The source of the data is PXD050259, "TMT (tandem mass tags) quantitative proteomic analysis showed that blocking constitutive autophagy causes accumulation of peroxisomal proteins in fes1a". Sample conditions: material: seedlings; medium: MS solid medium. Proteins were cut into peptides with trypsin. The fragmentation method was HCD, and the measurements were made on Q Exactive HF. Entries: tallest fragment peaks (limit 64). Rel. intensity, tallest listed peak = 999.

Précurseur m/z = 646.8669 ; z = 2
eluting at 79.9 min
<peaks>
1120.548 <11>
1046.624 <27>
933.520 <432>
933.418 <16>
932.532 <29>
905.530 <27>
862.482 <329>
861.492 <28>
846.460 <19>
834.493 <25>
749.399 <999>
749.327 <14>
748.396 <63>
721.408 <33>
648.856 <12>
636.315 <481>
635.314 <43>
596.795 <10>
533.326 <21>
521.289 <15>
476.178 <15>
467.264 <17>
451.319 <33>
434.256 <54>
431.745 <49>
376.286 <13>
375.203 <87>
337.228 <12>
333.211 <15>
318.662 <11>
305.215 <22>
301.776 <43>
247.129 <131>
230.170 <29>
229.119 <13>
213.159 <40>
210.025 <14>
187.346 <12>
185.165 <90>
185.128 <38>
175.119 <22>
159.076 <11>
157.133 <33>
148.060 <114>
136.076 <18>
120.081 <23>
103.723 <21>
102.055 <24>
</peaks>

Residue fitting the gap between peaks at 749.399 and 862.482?
The gap is 113.083, which matches leucine or isoleucine (L/I), residue mass 113.084.

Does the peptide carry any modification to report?
Yes. To be listed: a TMTpro tag on the N-terminus.

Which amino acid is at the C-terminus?
Residue: glutamate (E).

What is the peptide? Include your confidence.
[TMTpro]-ESDLLALVE 0.99

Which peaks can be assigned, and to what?
immonium E = 102.055; y1 = 148.060; internal-LA-28 = 157.133; internal-LA = 185.128; internal-LV-28 = 185.165; internal-LV = 213.159; y2-18 = 229.119; y2 = 247.129; tag ion = 305.215; b1 = 434.256; b2 = 521.289; b3 = 636.315; a4 = 721.408; b4 = 749.399; a5 = 834.493; b5 = 862.482; a6 = 905.530; b6 = 933.520

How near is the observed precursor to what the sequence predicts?
The theoretical m/z is 646.8671, which gives an error of -0.3 ppm.

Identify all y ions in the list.
y1 and y2.